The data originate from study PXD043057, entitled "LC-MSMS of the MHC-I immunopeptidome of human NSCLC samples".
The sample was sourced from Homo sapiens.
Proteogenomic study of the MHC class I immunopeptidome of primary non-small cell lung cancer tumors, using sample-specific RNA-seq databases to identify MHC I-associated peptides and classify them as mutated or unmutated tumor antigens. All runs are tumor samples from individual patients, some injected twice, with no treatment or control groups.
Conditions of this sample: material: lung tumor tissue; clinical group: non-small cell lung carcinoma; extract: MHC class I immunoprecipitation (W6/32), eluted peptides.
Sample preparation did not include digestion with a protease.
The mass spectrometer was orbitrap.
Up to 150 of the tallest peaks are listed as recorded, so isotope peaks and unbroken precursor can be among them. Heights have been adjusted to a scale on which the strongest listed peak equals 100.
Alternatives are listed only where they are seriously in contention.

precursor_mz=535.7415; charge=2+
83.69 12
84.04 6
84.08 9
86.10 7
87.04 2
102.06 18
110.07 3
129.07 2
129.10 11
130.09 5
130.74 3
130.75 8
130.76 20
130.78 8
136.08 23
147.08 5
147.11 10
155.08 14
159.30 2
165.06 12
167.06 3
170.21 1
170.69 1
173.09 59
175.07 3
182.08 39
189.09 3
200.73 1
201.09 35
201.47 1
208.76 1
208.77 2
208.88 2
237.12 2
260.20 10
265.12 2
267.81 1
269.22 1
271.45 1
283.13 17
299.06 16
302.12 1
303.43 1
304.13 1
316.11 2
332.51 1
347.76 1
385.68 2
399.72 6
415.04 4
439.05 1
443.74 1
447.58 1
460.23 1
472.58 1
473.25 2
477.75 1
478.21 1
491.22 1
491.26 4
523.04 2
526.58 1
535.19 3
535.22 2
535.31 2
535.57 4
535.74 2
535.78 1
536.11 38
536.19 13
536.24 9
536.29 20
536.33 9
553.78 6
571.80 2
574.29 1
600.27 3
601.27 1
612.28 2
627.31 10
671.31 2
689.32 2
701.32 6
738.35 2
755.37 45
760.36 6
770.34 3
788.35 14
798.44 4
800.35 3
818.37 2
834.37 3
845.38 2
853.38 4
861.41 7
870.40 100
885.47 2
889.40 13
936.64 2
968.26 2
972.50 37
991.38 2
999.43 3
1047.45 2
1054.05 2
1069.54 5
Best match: AEDQRTSTY
Confidence: very strong, 99%
Modifications: none
Theoretical neutral mass: 1069.4676 Da
Precursor mass error: +0.8 ppm
Bonds covered: 8 of 8
From protein: Protein phosphatase 1 regulatory inhibitor subunit 16B (PPP1R16B, Q96T49)
Protein positions: 374-382
Taxon: Homo sapiens
Order taken from the database: none
Labelled peaks: 84.04 [immonium E-H2O], 102.06 [immonium E], 136.08 [immonium Y], 173.09 [a2], 182.08 [y1], 189.09 [int(TS)], 201.09 [b2], 265.12 [y2-H2O], 283.13 [y2], 316.11 [b3], 385.68 [b7-H2O²⁺], 473.25 [int(QRTS)], 491.22 [y8-H2O²⁺], 535.74 [parent²⁺], 600.27 [b5], 601.27 [b5 M+1], 627.31 [y5], 701.32 [b6], 755.37 [y6], 760.36 [a7], 770.34 [b7-H2O], 788.35 [b7], 861.41 [a8], 870.40 [y7], 889.40 [b8], 999.43 [y8]